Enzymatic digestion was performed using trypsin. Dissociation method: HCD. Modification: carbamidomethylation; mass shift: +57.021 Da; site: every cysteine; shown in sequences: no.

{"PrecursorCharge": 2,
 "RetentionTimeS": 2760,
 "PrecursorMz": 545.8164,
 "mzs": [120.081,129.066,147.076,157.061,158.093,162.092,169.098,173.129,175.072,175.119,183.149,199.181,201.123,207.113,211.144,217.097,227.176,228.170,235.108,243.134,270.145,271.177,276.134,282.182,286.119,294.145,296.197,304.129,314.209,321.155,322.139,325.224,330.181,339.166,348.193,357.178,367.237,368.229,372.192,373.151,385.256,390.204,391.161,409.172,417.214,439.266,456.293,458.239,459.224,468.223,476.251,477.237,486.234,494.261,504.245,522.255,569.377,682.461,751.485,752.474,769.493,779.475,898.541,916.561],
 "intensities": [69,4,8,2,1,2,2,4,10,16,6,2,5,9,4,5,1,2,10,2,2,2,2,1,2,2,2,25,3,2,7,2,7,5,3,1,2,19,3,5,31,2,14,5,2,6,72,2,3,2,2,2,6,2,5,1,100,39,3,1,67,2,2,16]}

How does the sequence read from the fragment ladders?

The precursor, m/z 545.8164 with charge state 2+, has neutral mass 1089.618 Da.

y ladder, starting at 19.018 for water plus a proton, read from the C-terminus:
y1 175.119: +156.101 = R
y3 385.256: +210.137 = maybe L/I + P; order not shown
y4 456.293: +71.037 = A
y5 569.377: +113.084 = L/I
y6 682.461: +113.084 = L/I
y7 769.493: +87.032 = S
y8 916.561: +147.068 = F
From the end of the y ladder to the whole peptide (MH+): 174.06 = tentatively S + S

b series, read from the N-terminus, starting from a proton (1.007):
b2 175.072: +174.065 = tentatively S + S
b3 322.139: +147.067 = F
b4 409.172: +87.033 = S
b5 522.255: +113.083 = L/I

From these steps alone: <gap 174.065>FSLLA<gap 210.137>R. L is written for L/I.

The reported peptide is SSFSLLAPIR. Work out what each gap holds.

Gap 174.065 -> SS (174.064)
Gap 210.137 -> PI (210.137)
The peptide's calculated mass is 1089.618 Da.

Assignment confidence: 0.99
Explained peaks: 175.119 y1; 385.256 y3; 456.293 y4; 569.377 y5; 682.461 y6; 769.493 y7; 916.561 y8; 175.072 b2; 322.139 b3; 409.172 b4; 522.255 b5; 158.093 y1-NH3; 271.177 y2-NH3; 368.229 y3-NH3; 439.266 y4-NH3; 751.485 y7-H2O; 157.061 b2-H2O; 304.129 b3-H2O; 391.161 b4-H2O; 504.245 b5-H2O; 147.076 a2; 294.145 a3; 494.261 a5; 169.098 internal AP; 173.129 internal SL-CO; 183.149 internal PI-CO; 199.181 internal LL-CO; 201.123 internal SL; 207.113 internal SF-CO; 211.144 internal PI; 217.097 internal SF-H2O; 227.176 internal LL; 235.108 internal SF; 282.182 internal LAP; 296.197 internal SLL-H2O; 314.209 internal SLL; 330.181 internal FSL-H2O; 348.193 internal FSL; 120.081 immonium F